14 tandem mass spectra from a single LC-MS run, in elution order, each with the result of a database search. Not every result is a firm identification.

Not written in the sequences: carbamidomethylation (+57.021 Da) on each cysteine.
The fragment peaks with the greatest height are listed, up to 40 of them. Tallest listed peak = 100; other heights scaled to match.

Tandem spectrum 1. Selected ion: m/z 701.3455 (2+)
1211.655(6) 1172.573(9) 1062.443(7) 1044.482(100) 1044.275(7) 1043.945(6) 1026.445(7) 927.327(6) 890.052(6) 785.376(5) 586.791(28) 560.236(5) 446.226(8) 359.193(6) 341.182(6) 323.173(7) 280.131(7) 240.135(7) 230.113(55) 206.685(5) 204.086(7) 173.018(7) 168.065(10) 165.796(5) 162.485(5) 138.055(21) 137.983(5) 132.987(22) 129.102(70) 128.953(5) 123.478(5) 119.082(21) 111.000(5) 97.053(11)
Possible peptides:
#1 TQKPVAESDSPDK, probability 0.90
Annotated peaks: [(129.102, "y1-H2O"), (230.113, "b2"), (341.182, "b3-NH3"), (359.193, "y3"), (446.226, "y4"), (586.791, "y11 2+"), (1044.482, "y10"), (1172.573, "y11")]

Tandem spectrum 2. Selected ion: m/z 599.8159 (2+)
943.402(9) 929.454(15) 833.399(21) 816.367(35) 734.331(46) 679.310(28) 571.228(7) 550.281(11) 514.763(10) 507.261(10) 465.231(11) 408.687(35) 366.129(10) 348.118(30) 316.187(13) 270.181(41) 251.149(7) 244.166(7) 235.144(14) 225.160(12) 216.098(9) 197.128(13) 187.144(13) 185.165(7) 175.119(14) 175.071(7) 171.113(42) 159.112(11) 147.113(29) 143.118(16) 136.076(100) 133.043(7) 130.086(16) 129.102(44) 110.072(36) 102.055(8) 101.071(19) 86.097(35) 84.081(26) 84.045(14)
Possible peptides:
#1 VAVIHGDMTQK, probability 0.99
Annotated peaks: [(84.045, "Q-NH3 immonium"), (84.081, "K-NH3 immonium"), (86.097, "L/I immonium"), (101.071, "Q immonium"), (110.072, "H immonium"), (129.102, "y1-H2O"), (130.086, "y1-NH3"), (143.118, "a2"), (147.113, "y1"), (171.113, "b2"), (251.149, "internal-IH"), (270.181, "b3"), (408.687, "y7 2+"), (465.231, "y8 2+"), (507.261, "y4"), (514.763, "y9 2+"), (550.281, "y10 2+"), (679.310, "y6"), (816.367, "y7"), (929.454, "y8")]

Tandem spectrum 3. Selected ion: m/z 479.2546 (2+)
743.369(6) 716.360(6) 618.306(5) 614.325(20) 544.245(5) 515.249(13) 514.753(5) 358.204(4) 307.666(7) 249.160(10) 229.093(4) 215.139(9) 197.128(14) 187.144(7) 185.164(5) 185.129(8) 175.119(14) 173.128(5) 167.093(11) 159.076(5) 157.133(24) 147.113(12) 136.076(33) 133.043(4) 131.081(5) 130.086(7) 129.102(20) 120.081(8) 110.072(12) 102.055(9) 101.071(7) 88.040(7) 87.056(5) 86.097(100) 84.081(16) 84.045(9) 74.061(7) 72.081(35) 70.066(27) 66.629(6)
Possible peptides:
#1 ITEPINDR, probability 0.90
Annotated peaks: [(70.066, "P immonium"), (74.061, "T immonium"), (84.045, "E-H2O immonium"), (86.097, "L/I immonium"), (87.056, "N immonium"), (88.040, "D immonium"), (102.055, "E immonium"), (175.119, "y1"), (187.144, "a2"), (197.128, "b2-H2O"), (215.139, "b2"), (307.666, "y5 2+"), (614.325, "y5"), (743.369, "y6")]

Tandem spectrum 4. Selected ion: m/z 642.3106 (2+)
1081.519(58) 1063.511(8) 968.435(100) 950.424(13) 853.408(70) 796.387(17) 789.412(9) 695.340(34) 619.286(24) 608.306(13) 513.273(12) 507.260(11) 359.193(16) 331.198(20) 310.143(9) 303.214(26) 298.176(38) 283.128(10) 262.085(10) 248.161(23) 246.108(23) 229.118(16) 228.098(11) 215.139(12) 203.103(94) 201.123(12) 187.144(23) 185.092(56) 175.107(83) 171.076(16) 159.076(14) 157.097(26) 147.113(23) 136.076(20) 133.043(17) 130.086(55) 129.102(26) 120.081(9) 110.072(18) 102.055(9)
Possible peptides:
#1 TTLDGTSTCVTK, probability 0.99
Annotated peaks: [(129.102, "y1-H2O"), (130.086, "y1-NH3"), (133.043, "C(cam) immonium"), (147.113, "y1"), (159.076, "internal-GT"), (175.107, "a2"), (185.092, "b2-H2O"), (187.144, "internal-TL-CO"), (201.123, "internal-VT"), (203.103, "b2"), (215.139, "internal-TL"), (228.098, "internal-GTS-H2O"), (229.118, "internal-LD"), (246.108, "internal-GTS"), (248.161, "y2"), (262.085, "internal-TC"), (298.176, "b3-H2O"), (507.260, "y4"), (608.306, "y5"), (695.340, "y6"), (796.387, "y7"), (853.408, "y8"), (950.424, "y9-H2O"), (968.435, "y9"), (1063.511, "y10-H2O"), (1081.519, "y10")]

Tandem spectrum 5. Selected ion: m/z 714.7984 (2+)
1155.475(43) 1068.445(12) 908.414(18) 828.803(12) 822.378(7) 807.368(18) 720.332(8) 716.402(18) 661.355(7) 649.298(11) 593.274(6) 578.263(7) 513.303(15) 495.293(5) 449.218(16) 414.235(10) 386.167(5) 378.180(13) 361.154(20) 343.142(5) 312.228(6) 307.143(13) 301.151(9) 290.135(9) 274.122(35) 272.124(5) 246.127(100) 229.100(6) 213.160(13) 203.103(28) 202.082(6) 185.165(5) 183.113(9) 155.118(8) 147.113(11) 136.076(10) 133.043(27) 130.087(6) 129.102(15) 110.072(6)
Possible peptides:
#1 CISCGDASGSTWK, probability 0.90
Annotated peaks: [(129.102, "y1-H2O"), (130.087, "y1-NH3"), (133.043, "a1"), (147.113, "y1"), (246.127, "a2"), (274.122, "b2"), (343.142, "b3-H2O"), (361.154, "b3"), (908.414, "y9"), (1068.445, "y10"), (1155.475, "y11")]

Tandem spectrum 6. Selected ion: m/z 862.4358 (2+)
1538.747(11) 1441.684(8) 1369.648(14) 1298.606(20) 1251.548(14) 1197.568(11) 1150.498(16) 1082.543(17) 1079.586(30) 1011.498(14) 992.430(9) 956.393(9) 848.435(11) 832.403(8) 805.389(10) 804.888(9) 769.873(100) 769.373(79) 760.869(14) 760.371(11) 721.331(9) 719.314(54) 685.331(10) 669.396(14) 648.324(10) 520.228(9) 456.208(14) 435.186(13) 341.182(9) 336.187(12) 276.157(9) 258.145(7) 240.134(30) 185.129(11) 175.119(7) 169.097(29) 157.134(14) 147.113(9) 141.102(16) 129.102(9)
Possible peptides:
#1 DVSSAGQPNQAPSPIQK, probability 0.60
Annotated peaks: [(129.102, "y1-H2O"), (147.113, "y1"), (258.145, "y2-NH3"), (669.396, "y6"), (1079.586, "y10")]

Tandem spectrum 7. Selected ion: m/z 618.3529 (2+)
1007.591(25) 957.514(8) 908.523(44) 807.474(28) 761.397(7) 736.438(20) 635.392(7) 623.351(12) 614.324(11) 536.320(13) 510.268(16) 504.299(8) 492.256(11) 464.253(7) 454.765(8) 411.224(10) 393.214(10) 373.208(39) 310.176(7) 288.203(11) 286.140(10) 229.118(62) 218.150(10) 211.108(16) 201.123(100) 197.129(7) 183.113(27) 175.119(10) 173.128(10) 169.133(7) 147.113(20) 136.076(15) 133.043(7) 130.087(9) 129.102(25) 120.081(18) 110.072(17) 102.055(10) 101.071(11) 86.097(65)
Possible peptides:
#1 EVVTALLHPEK, probability 0.99
Annotated peaks: [(86.097, "L/I immonium"), (102.055, "a1"), (110.072, "H immonium"), (129.102, "y1-H2O"), (130.087, "y1-NH3"), (147.113, "y1"), (201.123, "a2"), (211.108, "b2-H2O"), (229.118, "b2"), (310.176, "b3-H2O"), (373.208, "y3"), (411.224, "b4-H2O"), (454.765, "y8 2+"), (492.256, "y4-H2O"), (504.299, "y9 2+"), (510.268, "y4"), (623.351, "y5"), (736.438, "y6"), (807.474, "y7"), (908.523, "y8"), (1007.591, "y9")]

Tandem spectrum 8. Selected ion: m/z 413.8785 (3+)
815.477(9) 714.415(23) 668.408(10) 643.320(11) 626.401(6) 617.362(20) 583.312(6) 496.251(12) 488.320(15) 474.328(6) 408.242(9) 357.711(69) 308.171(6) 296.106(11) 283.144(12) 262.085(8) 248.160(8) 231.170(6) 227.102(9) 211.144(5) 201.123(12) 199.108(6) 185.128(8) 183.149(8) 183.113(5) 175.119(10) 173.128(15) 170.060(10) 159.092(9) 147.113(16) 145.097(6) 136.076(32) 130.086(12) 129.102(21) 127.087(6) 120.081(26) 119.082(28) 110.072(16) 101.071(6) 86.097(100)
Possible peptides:
#1 TCYFGHLITK, probability 0.99
Annotated peaks: [(86.097, "L/I immonium"), (110.072, "H immonium"), (120.081, "F immonium"), (129.102, "y1-H2O"), (130.086, "y1-NH3"), (136.076, "Y immonium"), (147.113, "y1"), (248.160, "y2"), (262.085, "b2"), (308.171, "internal-GHL"), (408.242, "y7 2+"), (474.328, "y4"), (668.408, "y6"), (815.477, "y7")]

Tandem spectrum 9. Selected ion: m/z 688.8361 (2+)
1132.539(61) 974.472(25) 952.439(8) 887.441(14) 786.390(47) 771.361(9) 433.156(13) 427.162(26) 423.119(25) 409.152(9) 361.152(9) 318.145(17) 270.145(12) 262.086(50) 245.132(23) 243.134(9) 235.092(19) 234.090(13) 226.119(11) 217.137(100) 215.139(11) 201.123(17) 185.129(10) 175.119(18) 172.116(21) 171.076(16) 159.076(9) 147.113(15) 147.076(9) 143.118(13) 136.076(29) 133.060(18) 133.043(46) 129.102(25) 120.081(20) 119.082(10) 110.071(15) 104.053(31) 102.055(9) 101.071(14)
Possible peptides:
#1 MIGTSTPQEWAR, probability 0.90
Annotated peaks: [(101.071, "Q immonium"), (102.055, "E immonium"), (104.053, "M immonium"), (175.119, "y1"), (217.137, "a2"), (245.132, "b2"), (786.390, "y6"), (887.441, "y7"), (974.472, "y8"), (1132.539, "y10")]

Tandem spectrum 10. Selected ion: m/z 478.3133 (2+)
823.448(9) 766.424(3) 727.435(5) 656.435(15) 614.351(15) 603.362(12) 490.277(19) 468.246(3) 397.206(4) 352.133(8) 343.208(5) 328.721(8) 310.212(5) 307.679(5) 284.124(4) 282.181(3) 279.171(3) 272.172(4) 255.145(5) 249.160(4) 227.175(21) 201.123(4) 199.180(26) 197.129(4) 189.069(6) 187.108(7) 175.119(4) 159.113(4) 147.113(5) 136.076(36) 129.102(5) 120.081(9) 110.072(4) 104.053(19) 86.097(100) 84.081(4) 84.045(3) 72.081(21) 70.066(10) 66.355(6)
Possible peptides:
#1 VSIPVLVTK, probability 0.90
Annotated peaks: [(70.066, "P immonium"), (72.081, "V immonium"), (84.081, "K-NH3 immonium"), (86.097, "L/I immonium"), (129.102, "y1-H2O"), (147.113, "y1"), (159.113, "a2"), (187.108, "b2"), (282.181, "b3-H2O"), (310.212, "internal-IPV"), (328.721, "y6 2+"), (656.435, "y6")]
Probably mixed in: MGYLFAPR/2 at m/z 477.75, with y1 175.119, b2 189.069, y2 272.172, y3 343.208, b3 352.133, y4 490.277, y5 603.362, y6 766.424, y7 823.448

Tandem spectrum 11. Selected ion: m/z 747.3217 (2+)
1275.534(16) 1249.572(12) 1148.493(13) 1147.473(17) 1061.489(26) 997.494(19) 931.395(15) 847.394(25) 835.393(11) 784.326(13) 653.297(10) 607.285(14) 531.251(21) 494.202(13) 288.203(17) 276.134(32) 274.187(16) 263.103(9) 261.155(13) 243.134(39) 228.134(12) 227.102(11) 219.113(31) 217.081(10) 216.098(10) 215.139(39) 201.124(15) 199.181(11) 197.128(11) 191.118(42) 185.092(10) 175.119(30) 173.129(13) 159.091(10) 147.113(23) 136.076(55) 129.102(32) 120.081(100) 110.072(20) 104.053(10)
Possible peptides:
#1 FAGASEFMDNYNK, probability 0.99
Annotated peaks: [(104.053, "M immonium"), (120.081, "F immonium"), (129.102, "y1-H2O"), (136.076, "Y immonium"), (147.113, "y1"), (191.118, "a2"), (216.098, "internal-GAS"), (217.081, "internal-SE"), (219.113, "b2"), (261.155, "y2"), (276.134, "b3"), (653.297, "y5"), (784.326, "y6"), (931.395, "y7"), (1147.473, "y9"), (1275.534, "y11")]

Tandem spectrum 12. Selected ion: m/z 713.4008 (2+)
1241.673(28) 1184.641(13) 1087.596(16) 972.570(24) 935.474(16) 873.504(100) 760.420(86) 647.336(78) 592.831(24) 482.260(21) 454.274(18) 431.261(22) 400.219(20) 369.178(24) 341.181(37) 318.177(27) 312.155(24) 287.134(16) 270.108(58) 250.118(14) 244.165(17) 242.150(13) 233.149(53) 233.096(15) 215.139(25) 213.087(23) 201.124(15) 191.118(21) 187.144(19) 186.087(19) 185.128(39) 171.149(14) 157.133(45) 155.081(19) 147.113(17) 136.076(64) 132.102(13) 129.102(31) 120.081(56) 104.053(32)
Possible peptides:
#1 LAGPDVLISELGNK, probability 0.99
Annotated peaks: [(129.102, "y1-H2O"), (147.113, "y1"), (155.081, "internal-GP"), (157.133, "a2"), (185.128, "b2"), (201.124, "internal-IS"), (213.087, "internal-PD"), (242.150, "b3"), (270.108, "internal-GPD"), (312.155, "internal-PDV"), (318.177, "y3"), (369.178, "internal-GPDV"), (431.261, "y4"), (592.831, "y11 2+"), (647.336, "y6"), (760.420, "y7"), (873.504, "y8"), (972.570, "y9"), (1087.596, "y10"), (1184.641, "y11"), (1241.673, "y12")]

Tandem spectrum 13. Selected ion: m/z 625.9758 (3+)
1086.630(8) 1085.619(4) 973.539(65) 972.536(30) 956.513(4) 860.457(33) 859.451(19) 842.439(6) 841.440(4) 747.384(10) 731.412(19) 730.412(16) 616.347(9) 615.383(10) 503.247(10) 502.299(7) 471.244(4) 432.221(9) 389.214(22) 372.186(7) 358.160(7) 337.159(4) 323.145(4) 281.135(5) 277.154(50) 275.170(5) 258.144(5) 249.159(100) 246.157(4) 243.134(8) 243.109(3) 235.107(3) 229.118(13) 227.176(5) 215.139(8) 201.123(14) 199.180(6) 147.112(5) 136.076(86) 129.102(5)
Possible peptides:
#1 DLIDSEGNTALMIAGEAR, probability 0.90
Annotated peaks: [(201.123, "a2"), (229.118, "b2"), (246.157, "y2"), (432.221, "y4"), (616.347, "y6"), (747.384, "y7"), (860.457, "y8")]
Probably mixed in: YLLEDLLNQK/2 at m/z 624.85, with y1 147.112, y2 275.170, b2 277.154, y3 389.214, y4 502.299, y5 615.383, y6 730.412, y7 859.451, y8 972.536, y9 1085.619

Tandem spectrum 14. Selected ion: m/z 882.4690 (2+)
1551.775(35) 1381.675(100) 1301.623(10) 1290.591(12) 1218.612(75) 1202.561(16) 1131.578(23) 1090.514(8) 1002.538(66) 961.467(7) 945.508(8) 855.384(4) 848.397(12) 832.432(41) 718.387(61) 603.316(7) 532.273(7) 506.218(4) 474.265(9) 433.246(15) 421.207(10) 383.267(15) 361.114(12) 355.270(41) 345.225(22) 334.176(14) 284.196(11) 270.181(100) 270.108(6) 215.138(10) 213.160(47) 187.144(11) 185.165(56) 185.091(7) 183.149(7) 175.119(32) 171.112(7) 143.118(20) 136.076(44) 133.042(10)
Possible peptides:
#1 VIGIYSEGLNPFEGIR, probability 0.99
Annotated peaks: [(136.076, "Y immonium"), (143.118, "internal-IG-CO"), (171.112, "internal-IG"), (175.119, "y1"), (185.165, "a2"), (213.160, "b2"), (270.181, "b3"), (284.196, "internal-IGI"), (334.176, "internal-GIY"), (345.225, "y3"), (355.270, "a4"), (383.267, "b4"), (421.207, "internal-GIYS"), (474.265, "y4"), (718.387, "y6"), (832.432, "y7"), (945.508, "y8"), (1002.538, "y9"), (1131.578, "y10"), (1218.612, "y11"), (1381.675, "y12"), (1551.775, "y14")]

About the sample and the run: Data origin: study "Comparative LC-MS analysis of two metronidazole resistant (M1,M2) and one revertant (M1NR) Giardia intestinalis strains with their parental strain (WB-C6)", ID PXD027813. The sample was obtained from Giardia lamblia ATCC 50803. Trophozoites grown to 80% confluence in TYI-S-33, PBS-washed pellets lysed in octyl glucopyranoside/6 M urea, reduced, alkylated, on-filter trypsin digest; label-free 150 min C18 reversed-phase gradient on Q Exactive Plus Orbitrap. Conditions of this sample: material: trophozoite cells; medium: TYI-S-33; strain: WB-C6; genotype: parental, metronidazole sensitive. Digestion enzyme: trypsin. Measured on Q Exactive Plus (HCD).